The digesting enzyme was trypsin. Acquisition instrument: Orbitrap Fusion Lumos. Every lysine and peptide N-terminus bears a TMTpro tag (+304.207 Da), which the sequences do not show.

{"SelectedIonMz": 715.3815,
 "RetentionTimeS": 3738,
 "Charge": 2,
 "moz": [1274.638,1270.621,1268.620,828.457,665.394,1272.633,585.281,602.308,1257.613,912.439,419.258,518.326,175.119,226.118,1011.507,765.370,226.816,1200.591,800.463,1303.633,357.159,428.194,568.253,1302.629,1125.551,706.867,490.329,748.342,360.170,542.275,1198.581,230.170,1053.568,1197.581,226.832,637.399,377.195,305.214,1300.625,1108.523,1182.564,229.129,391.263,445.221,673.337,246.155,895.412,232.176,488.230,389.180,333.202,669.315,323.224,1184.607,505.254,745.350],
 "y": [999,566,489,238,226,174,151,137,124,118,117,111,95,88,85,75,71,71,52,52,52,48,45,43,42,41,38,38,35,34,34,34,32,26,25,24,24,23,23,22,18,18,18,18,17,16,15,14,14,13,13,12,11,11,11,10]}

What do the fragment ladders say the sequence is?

The precursor is at m/z 715.3815, its charge is 2+, and its neutral mass is 1428.748 Da.

y series read C-terminus first; origin at water plus a proton (19.018):
y1 175.119: +156.101 = R
y2 246.155: +71.036 = A
y3 377.195: +131.040 = M
y4 505.254: +128.059 = Q
y5 602.308: +97.054 = P
y6 765.370: +163.062 = Y
y7 912.439: +147.069 = F
y8 1011.507: +99.068 = V
Between the last y ion and the whole peptide (MH+): 418.25 = N with the terminal +304.21

The b ions, taken from the N-terminus, build up from a proton (1.007):
b1 419.258: +418.251 = N with the terminal +304.21
b2 518.326: +99.068 = V
b3 665.394: +147.068 = F
b4 828.457: +163.063 = Y
b6 1053.568: +225.111 = a gap, perhaps P + Q
b7 1184.607: +131.039 = M
From the last b ion to the whole peptide (MH+, less water): 227.14 = a gap, perhaps A + R, or L/I + N, or Q + V

The match is the peptide NVFYPQMAR. Its calculated mass is 1428.751 Da.

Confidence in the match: 99%
Peak annotations: 175.119 is y1; 246.155 is y2; 377.195 is y3; 505.254 is y4; 602.308 is y5; 765.370 is y6; 912.439 is y7; 1011.507 is y8; 419.258 is b1; 518.326 is b2; 665.394 is b3; 828.457 is b4; 1053.568 is b6; 1184.607 is b7; 229.129 is y2-NH3; 360.170 is y3-NH3; 488.230 is y4-NH3; 585.281 is y5-NH3; 748.342 is y6-NH3; 895.412 is y7-NH3; 391.263 is a1; 490.329 is a2; 637.399 is a3; 800.463 is a4; 706.867 is prec-NH3²⁺; 357.159 is internal-PQM; 389.180 is internal-YPQ; 428.194 is internal-PQMA; 305.214 is cleaved tag